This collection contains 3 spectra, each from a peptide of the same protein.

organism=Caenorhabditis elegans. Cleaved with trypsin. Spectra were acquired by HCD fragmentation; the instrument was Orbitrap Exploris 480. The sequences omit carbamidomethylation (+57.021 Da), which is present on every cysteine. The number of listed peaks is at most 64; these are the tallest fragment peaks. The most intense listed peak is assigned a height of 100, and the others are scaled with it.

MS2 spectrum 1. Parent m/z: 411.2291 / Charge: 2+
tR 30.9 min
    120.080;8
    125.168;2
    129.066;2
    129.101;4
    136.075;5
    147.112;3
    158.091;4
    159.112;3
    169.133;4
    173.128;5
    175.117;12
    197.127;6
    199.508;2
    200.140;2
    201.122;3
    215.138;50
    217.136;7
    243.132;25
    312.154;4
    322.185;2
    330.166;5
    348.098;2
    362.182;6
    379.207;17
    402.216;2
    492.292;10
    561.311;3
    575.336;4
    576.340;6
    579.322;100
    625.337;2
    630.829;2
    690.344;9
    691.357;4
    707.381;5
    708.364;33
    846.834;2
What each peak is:
579.32 → y5
215.14 → a2
708.36 → y6
243.13 → b2
379.21 → y3
175.12 → y1
492.29 → y4
120.08 → imm(F)
362.18 → y3-NH3
173.13 → internal SI-CO
330.17 → b3
312.15 → b3-H2O
158.09 → y1-NH3
561.31 → y5-H2O
201.12 → internal SI
322.19 → y2
Best match: LESIGFR
Reliability: very strong, 99%

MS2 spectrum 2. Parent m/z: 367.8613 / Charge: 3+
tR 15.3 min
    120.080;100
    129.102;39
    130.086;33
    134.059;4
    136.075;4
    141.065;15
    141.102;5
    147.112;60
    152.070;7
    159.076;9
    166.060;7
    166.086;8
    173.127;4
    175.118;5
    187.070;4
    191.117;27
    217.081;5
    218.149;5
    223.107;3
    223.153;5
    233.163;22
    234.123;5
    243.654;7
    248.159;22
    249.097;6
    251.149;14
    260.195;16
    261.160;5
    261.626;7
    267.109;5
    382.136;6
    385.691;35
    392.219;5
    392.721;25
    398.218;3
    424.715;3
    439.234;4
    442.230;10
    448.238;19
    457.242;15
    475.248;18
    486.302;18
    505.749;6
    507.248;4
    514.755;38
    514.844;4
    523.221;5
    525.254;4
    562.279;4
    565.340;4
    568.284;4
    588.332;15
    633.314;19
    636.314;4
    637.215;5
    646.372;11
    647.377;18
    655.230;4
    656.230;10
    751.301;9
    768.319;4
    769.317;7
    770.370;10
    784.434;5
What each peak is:
120.08 → imm(F)
147.11 → y1
129.10 → y1-H2O
385.69 → y7²⁺
130.09 → y1-NH3
191.12 → a2
233.16 → internal FL-CO
248.16 → y2
448.24 → y4
633.31 → y6
251.15 → internal LH
442.23 → y8²⁺
770.37 → y7
223.15 → internal LH-CO
261.16 → internal FL
562.28 → y5
636.31 → b6-H2O
507.25 → y9-NH3²⁺
398.22 → internal FLH
Best match: AFLHANAETK
Reliability: very strong, 99%

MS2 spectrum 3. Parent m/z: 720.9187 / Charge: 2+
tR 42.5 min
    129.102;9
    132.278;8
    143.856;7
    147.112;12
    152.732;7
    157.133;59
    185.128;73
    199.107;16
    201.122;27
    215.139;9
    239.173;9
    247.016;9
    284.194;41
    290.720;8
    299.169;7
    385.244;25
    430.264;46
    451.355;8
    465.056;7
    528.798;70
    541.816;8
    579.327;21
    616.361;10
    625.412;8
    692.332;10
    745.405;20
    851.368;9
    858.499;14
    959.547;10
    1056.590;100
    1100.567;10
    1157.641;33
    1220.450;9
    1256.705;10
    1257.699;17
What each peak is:
1056.59 → y10
185.13 → b2
528.80 → y10²⁺
157.13 → a2
430.26 → y4
284.19 → b3
1157.64 → y11
201.12 → internal VT
385.24 → b4
579.33 → y11²⁺
745.41 → y7
199.11 → internal TP
858.50 → y8
147.11 → y1
616.36 → y6
1256.71 → y12
959.55 → y9
129.10 → y1-H2O
215.14 → internal TI
Best match: AIVTPTIESVPSVK
Reliability: very strong, 99%

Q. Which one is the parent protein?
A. Trafficking protein particle complex subunit 6B (trpp-6, Q9XU81).

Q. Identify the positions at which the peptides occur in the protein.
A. AFLHANAETK (53-62), LESIGFR (63-69), AIVTPTIESVPSVK (164-177).

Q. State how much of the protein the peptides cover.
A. 31 out of 185 residues (17%).